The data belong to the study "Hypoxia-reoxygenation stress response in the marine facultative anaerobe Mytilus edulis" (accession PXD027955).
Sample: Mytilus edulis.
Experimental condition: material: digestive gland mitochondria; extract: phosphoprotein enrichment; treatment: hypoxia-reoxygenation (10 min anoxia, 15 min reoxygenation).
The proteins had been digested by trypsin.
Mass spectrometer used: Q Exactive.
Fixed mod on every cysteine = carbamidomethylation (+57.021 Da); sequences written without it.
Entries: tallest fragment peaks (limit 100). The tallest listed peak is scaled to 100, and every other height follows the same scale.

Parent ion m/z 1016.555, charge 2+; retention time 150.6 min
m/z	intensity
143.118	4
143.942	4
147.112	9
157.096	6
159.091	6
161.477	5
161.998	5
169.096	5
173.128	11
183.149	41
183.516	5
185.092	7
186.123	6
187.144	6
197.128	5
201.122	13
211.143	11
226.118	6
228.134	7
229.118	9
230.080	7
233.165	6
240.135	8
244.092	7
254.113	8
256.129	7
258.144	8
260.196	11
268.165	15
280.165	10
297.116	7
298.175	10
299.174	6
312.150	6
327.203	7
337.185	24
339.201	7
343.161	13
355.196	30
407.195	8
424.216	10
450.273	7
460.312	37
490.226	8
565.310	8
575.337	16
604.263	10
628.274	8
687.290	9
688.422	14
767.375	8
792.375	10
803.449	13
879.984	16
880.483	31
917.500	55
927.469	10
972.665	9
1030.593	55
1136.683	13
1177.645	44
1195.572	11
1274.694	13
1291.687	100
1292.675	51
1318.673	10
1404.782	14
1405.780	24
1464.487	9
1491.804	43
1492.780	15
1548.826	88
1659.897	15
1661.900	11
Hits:
1. VSSPLGSINFLNDLDSLLK | 99%
Mods: none
Molecular formula: C91H150N22O30
Explained intensity: 63%
Backbone bonds with an ion: 14 of 18
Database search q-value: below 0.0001
Observed mass: 2031.095 Da
Order not fixed by the main ion series: V1-S3, F10-L11, S16-L17
Fragment annotation: y11 1291.687; y14 1548.826; y8 917.500; y10 1177.645; y13 1491.804; int(PL-CO) 183.149; y4 460.312; y16(2+) isotope 880.483; int(SPLG) 355.196; y12 isotope 1405.780; y5 575.337; y16(2+) 879.984; int(PLG) 268.165; y12 1404.782; y6 688.422; int(SI) 201.122; int(LND) 343.161; y7 803.449; y2 260.196; y15 1661.900; int(SI-CO) 173.128; int(PL) 211.143; int(SPL-H2O) 280.165; int(SPL) 298.175; y1 147.112; int(DL) 229.118; int(LGS) 258.144; int(LGS-H2O) 240.135; int(FLND) 490.226; int(IN) 228.134; b3-H2O 256.129; int(SP) 185.092; int(SP-CO) 157.096; b2-H2O 169.096